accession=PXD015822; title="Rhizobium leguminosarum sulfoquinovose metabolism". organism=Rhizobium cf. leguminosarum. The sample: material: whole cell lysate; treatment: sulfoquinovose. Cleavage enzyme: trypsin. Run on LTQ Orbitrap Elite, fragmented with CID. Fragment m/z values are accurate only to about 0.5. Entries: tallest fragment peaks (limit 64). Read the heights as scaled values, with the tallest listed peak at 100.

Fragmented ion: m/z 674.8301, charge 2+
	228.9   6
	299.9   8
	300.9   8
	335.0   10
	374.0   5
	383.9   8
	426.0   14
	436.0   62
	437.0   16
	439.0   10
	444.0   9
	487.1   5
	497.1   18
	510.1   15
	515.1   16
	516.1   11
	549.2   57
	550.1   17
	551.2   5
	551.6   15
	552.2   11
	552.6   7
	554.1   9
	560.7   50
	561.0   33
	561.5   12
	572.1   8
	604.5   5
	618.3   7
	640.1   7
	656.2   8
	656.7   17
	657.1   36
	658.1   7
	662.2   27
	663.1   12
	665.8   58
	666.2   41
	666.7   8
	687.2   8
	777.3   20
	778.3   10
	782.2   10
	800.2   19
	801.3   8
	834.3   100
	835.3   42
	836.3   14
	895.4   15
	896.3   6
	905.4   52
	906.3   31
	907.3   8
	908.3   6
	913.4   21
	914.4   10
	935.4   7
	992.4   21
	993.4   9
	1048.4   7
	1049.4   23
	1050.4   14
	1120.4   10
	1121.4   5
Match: LDAGSAGDIITC(+57.02)R (confidence 99%)
Mods: carbamidomethylation on C12 | Precursor mass error: +0.3 ppm | Share of listed intensity explained: 71% | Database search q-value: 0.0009 | Measured neutral mass: 1347.646 Da | Order taken from the database: C12-R13
Peaks accounted for:
- 834.3: y7
- 436.0: y3
- 665.8: p-18^2
- 549.2: y4
- 905.4: y8
- 560.7: y11^2
- 835.3: y7 M+1
- 906.3: y8 M+1
- 662.2: y5
- 1049.4: y10
- 913.4: b10
- 992.4: y9
- 777.3: y6
- 800.2: b9
- 497.1: b6-18
- 550.1: y4 M+1
- 515.1: b6
- 437.0: y3 M+1
- 895.4: b10-18
- 1050.4: y10 M+1
- 426.0: b5-18
- 663.1: y5 M+1
- 1120.4: y11
- 778.3: y6 M+1
- 335.0: y2
- 914.4: b10 M+1
- 782.2: b9-18
- 444.0: b5
- 993.4: y9 M+1
- 801.3: b9 M+1
- 572.1: b7
- 687.2: b8
- 618.3: y12^2
- 896.3: b10-18 M+1
- 487.1: a6
- 1121.4: y11 M+1